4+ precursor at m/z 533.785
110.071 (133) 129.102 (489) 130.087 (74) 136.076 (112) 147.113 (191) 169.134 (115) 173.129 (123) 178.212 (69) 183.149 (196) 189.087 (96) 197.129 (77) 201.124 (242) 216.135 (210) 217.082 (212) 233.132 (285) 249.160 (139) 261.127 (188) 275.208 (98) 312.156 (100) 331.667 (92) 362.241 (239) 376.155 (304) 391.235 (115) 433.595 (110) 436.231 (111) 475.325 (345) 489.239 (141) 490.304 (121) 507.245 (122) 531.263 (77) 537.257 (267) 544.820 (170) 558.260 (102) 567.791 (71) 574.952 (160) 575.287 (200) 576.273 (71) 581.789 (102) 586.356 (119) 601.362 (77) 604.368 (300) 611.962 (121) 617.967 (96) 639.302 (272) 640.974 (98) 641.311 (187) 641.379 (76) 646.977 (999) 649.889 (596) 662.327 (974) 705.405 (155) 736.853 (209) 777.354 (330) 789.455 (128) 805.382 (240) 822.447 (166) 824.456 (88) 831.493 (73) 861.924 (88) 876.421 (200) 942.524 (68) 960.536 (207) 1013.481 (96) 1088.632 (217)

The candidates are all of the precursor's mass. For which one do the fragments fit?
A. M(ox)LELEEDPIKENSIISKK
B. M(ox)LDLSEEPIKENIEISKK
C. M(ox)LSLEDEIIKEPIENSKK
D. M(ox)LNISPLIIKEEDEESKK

Option B. The number of matched b and y ions is 6 for A, 17 for B, 6 for C and 5 for D.

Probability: 99%
Interpreted peaks: 129.102 is y1-H2O | 130.087 is y1-NH3 | 147.113 is y1 | 197.129 is b2-CH4SO | 233.132 is a2 | 261.127 is b2 | 275.208 is y2 | 312.156 is b3-CH4SO | 362.241 is y3 | 376.155 is b3 | 433.595 is y11+++ | 475.325 is y4 | 489.239 is b4 | 544.820 is y9++ | 558.260 is b5-H2O | 576.273 is b5 | 586.356 is y5-H2O | 601.362 is y10++ | 604.368 is y5 | 641.311 is b6-CH4SO | 641.379 is y11-NH3++ | 649.889 is y11++ | 705.405 is y12-H2O++ | 822.447 is y14++ | 831.493 is y7 | 942.524 is y8-H2O | 960.536 is y8 | 1088.632 is y9